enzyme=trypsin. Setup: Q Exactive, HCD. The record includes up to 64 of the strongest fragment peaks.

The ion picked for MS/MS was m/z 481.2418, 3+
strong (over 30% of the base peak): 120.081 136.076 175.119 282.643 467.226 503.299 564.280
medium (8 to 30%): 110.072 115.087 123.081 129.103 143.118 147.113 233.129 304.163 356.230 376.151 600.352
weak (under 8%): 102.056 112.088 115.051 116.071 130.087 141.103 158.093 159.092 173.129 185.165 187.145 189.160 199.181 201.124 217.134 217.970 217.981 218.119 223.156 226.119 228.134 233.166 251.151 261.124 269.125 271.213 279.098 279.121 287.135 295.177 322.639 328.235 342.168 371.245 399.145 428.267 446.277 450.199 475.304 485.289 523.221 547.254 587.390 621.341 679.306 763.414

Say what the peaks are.
564.280 [y4]; 136.076 [imm. Y]; 120.081 [imm. F]; 282.643 [y4^2]; 503.299 [b3]; 467.226 [y3]; 175.119 [y1]; 376.151 [int PYD]; 233.129 [int PY-28]; 304.163 [y2]; 356.230 [b2]; 600.352 [b4]; 261.124 [int PY]; 328.235 [a2]; 679.306 [y5]; 523.221 [int FPYD]; 547.254 [y4-17]; 158.093 [y1-17]; 485.289 [b3-18]; 475.304 [a3]; 763.414 [b5]; 287.135 [y2-17]; 450.199 [y3-17]; 279.098 [int YD]; 112.088 [imm. R-17]; 102.056 [imm. E]

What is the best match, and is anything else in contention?
  K(gg)LFPYDPYER	near certain, 99%

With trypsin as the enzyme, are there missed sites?
It has none.

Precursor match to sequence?
The deviation from the calculated m/z of 481.2419 is -0.1 ppm.

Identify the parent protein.
Glutathione S-transferase omega-2 (GSTO2, Q9H4Y5), residues 101 to 110.